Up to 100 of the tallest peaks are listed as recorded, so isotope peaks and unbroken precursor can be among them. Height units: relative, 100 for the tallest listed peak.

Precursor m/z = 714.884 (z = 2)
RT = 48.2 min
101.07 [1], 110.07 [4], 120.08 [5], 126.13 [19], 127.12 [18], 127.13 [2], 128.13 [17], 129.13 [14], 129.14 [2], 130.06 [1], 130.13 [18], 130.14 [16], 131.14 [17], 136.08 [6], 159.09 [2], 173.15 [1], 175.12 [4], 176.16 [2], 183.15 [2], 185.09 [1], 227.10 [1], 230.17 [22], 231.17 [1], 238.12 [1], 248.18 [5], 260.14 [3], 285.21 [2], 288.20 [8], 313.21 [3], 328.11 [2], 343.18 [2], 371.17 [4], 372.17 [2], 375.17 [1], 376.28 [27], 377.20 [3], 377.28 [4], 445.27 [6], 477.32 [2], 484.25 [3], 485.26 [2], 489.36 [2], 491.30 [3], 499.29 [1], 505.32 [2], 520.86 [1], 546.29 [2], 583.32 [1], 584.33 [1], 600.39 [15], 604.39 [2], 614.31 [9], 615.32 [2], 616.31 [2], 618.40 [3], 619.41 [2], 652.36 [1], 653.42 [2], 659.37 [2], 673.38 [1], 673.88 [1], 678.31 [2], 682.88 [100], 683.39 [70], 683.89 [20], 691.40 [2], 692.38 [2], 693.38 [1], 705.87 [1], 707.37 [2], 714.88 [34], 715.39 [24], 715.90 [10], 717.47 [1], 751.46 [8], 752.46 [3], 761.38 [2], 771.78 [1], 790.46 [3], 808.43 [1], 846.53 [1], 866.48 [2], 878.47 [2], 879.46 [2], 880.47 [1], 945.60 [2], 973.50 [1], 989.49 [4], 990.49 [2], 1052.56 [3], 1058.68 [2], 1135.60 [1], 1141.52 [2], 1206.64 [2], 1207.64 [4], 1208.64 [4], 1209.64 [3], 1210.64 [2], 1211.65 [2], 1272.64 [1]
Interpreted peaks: 120.08 is immonium F | 126.13 is reporter ion | 127.12 is reporter ion | 127.13 is reporter ion | 128.13 is reporter ion | 129.13 is reporter ion | 129.14 is reporter ion | 130.13 is reporter ion | 130.14 is reporter ion | 131.14 is reporter ion | 159.09 is immonium W | 230.17 is intact tag | 231.17 is intact tag+i | 376.28 is y1 | 377.20 is b1 | 377.28 is y1+i | 491.30 is y2 | 499.29 is b2-CH4SO | 604.39 is y3 | 614.31 is b3-CH4SO | 615.32 is b3-CH4SO+i | 678.31 is b3 | 682.88 is parent-CH4SO²⁺ | 683.39 is parent-CH4SO²⁺+i | 683.89 is parent-CH4SO²⁺+2i | 705.87 is parent-H2O²⁺ | 714.88 is parent²⁺ | 715.39 is parent²⁺+i | 751.46 is y4 | 752.46 is y4+i | 761.38 is b4-CH4SO | 866.48 is y5 | 989.49 is b6-CH4SO | 990.49 is b6-CH4SO+i | 1052.56 is y6
Candidates:
  [TMT6plex]-M[Oxidation]WDFLDK[TMT6plex]: 0.99
Calculated monoisotopic mass: 1427.7525 Da
Intensity explained: 74%
Backbone bonds with an ion: 6 of 6
Protein match: Large ribosomal subunit protein uL5 (rplE, A0A6P1ZE47)
Species: Oceanidesulfovibrio marinus

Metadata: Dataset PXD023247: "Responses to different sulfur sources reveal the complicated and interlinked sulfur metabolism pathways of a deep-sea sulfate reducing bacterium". The sample was prepared from Oceanidesulfovibrio marinus. Conditions of this sample: run type: fraction series; strain: CS1; material: cells. Protease used: trypsin. Fragmentation by HCD; spectra measured on Q Exactive Plus.